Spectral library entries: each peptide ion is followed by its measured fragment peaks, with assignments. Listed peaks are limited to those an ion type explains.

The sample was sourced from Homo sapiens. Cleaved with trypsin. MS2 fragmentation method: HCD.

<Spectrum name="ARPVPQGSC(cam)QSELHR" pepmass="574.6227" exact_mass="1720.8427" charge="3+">
<mz_array>110.071 133.044 175.120 312.177 424.267 554.306 641.335 752.373 769.404 929.438</mz_array>
<intensity_array>26 31 41 25 100 24 67 39 25 45</intensity_array>
<label>"imm. H" "imm. C(cam)" "y1" "y2" "b4" "y4" "y5" "y6-NH3" "y6" "y7"</label>
</Spectrum>
Match confidence: 0.99